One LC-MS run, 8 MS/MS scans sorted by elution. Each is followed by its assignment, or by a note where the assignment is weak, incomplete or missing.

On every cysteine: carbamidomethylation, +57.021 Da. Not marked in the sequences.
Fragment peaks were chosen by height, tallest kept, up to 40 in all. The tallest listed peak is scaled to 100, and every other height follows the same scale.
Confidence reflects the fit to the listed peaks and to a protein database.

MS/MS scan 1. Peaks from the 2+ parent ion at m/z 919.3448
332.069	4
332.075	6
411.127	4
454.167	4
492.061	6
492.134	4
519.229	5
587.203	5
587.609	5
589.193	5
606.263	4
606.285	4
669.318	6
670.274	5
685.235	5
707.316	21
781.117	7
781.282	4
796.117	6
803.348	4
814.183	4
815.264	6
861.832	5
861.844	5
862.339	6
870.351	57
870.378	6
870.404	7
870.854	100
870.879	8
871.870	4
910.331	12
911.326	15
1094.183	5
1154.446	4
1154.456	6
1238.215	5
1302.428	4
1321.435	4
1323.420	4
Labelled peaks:
* 411.127 = b3
* 519.229 = y4
* 606.263 = y5
* 707.316 = y6
* 815.264 = b7
* 870.351 = precursor-98(2+)
* 870.854 = precursor-98(2+) 13C
* 910.331 = precursor-18(2+)
* 1154.456 = y10
* 1302.428 = b12-17
Peptide call: KS[+79.9663]DASDMNSDTSPSCR
Conf.: 0.50
Close rivals: KSDAS[+79.9663]DMNSDTSPSCR - 0.40
Protein's organism: Homo sapiens

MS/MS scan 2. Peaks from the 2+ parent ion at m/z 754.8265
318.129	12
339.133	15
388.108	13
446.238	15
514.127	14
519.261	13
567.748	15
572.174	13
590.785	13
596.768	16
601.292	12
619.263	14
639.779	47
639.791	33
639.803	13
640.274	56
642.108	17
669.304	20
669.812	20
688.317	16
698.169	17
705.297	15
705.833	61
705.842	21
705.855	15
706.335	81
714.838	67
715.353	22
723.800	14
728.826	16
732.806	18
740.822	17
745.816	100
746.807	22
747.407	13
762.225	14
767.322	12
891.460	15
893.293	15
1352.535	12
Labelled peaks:
* 318.129 = b3
* 567.748 = y9(2+)
* 590.785 = y11-98(2+)
* 639.779 = y11(2+)
* 705.833 = precursor-98(2+)
* 706.335 = precursor-98(2+) 13C
* 745.816 = precursor-18(2+)
* 747.407 = y6
* 762.225 = b7
Peptide call: TESGYGS[+79.9663]ESSLRR
Conf.: 0.45
Close rivals: TESGY[+79.9663]GSESSLRR - 0.25; TESGYGSESS[+79.9663]LRR - 0.05; TESGYGSES[+79.9663]SLRR - 0.05
Protein's organism: Homo sapiens

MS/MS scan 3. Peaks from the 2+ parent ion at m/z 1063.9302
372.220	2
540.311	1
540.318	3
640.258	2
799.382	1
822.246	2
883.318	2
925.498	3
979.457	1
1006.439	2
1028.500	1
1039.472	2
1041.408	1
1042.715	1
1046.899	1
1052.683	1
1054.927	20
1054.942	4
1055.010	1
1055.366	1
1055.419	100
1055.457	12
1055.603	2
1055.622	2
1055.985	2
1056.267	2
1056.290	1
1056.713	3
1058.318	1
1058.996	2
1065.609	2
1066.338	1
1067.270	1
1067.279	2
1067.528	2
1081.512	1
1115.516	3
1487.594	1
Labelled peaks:
* 372.220 = y3
* 540.311 = y5
* 640.258 = b6
* 1028.500 = y10
* 1054.927 = precursor-18(2+)
* 1055.419 = precursor-17(2+)
* 1115.516 = y11
* 1487.594 = y13
Peptide call: QGSEHTY[+79.9663]ESCGDGVPAPQK
Conf.: 0.85
Elemental formula: C84H128N25O36PS
Explained intensity: 67%
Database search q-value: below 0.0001
Protein's organism: Homo sapiens
Order not fixed by the main ion series: Q1-T6, Y7-E8, C10-V14, P15-A16, P17-K19

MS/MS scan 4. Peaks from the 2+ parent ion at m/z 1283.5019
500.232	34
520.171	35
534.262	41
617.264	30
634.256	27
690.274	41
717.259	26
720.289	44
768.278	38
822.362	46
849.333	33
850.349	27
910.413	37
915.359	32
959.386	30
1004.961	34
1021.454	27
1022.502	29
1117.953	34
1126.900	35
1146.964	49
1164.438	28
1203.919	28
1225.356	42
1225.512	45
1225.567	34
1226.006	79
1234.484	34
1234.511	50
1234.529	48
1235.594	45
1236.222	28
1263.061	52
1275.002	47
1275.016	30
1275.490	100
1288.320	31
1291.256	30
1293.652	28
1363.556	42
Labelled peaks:
* 520.171 = b5
* 534.262 = y5
* 720.289 = b7
* 915.359 = y8
* 959.386 = b9-18
* 1234.511 = precursor-98(2+)
* 1275.002 = precursor-17(2+)
Peptide call: GTMDDISQEEGSSQGEDS[+79.9663]VSGSQR
Conf.: 0.30
Close rivals: GTMDDISQEEGSS[+79.9663]QGEDSVSGSQR - 0.20; GTMDDISQEEGS[+79.9663]SQGEDSVSGSQR - 0.10

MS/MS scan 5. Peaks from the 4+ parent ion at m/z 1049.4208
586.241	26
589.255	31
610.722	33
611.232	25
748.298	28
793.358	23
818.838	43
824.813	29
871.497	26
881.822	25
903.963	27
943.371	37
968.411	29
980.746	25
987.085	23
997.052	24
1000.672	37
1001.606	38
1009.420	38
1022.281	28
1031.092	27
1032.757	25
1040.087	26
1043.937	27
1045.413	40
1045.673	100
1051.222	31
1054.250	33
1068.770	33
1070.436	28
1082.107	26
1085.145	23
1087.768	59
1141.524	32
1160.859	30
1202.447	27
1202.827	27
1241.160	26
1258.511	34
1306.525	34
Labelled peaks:
* 586.241 = b10(2+)
* 589.255 = y5
* 610.722 = y11-98(2+)
* 1068.770 = b29(3+)
* 1087.768 = b30(3+)
* 1202.827 = b33(3+)
* 1241.160 = b34(3+)
* 1306.525 = y36(3+)
Peptide call: YNTEGRVS[+79.9663]PSPSQESLSSSKSDTDTGVCS[+79.9663]GTDEDPDDK
Conf.: 0.10
Close rivals: YNTEGRVS[+79.9663]PSPSQESLSSSKSDTDTGVCSGT[+79.9663]DEDPDDK - 0.10; YNTEGRVSPS[+79.9663]PSQESLSSSKSDTDTGVCS[+79.9663]GTDEDPDDK - 0.05; YNTEGRVSPS[+79.9663]PSQESLSSSKSDTDTGVCSGT[+79.9663]DEDPDDK - 0.05

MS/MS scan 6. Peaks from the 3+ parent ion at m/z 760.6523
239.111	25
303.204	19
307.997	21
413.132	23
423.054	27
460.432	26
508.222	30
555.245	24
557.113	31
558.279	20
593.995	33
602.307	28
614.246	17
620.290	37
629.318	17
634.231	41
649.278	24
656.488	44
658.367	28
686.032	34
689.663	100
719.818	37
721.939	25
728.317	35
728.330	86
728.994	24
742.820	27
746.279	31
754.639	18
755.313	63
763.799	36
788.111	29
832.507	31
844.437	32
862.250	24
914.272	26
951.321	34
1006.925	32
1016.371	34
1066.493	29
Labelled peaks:
* 239.111 = b2
* 303.204 = y3
* 658.367 = y6
* 754.639 = precursor-18(3+)
* 844.437 = y8
Peptide call: HTFS[+79.9663]GVAS[+79.9663]VESSSGEAFHVGK
Conf.: 0.10
Close rivals: HTFSGVAS[+79.9663]VES[+79.9663]SSGEAFHVGK - 0.05; HTFS[+79.9663]GVASVES[+79.9663]SSGEAFHVGK - 0.05; HTFSGVASVES[+79.9663]SS[+79.9663]GEAFHVGK - 0.05

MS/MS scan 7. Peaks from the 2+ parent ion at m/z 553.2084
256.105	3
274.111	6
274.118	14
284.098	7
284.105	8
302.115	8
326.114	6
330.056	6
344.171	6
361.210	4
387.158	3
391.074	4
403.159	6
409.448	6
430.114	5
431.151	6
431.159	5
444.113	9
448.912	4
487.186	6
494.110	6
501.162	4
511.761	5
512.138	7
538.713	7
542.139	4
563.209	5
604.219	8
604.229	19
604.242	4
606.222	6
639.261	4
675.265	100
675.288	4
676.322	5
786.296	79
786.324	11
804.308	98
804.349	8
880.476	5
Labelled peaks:
* 274.118 = a2
* 284.105 = b2-18
* 302.115 = b2
* 344.171 = y2-17
* 403.159 = a3
* 430.114 = internal-Y[+79.9663]W
* 431.159 = b3
* 487.186 = y6-17(2+)
* 604.229 = y3
* 675.265 = y4
* 786.296 = y5-18
* 804.308 = y5
Peptide call: DWEAY[+79.9663]WR
Conf.: 0.95
Elemental formula: C49H61N12O16P
Explained intensity: 69%
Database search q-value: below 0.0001
Protein's organism: Homo sapiens
Order not fixed by the main ion series: D1-W2, Y5-R7

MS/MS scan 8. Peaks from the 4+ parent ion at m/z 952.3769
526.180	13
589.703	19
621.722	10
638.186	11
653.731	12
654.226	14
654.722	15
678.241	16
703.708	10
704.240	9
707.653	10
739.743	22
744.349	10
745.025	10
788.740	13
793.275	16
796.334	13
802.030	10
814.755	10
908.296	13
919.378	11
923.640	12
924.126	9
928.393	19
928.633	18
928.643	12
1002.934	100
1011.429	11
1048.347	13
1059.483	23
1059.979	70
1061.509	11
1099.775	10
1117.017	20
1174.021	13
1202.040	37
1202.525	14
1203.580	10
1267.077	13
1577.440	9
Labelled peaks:
* 678.241 = b7
* 744.349 = y19(3+)
* 793.275 = b8
* 908.296 = b9
* 1002.934 = y17(2+)
* 1048.347 = b11-98
* 1059.483 = y18(2+)
* 1202.040 = y21(2+)
Peptide call: M[+15.9949]ESEGGADDS[+79.9663]AEEGDLLDDDDNEDRGDDQLELIK
Conf.: 0.60

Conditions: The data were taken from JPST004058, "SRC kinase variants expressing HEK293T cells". The sample is from Homo sapiens. Sample details: strain: HEK293T; material: cell lysate; extract: TiO2 phosphopeptide enrichment. The proteins were cleaved with trypsin.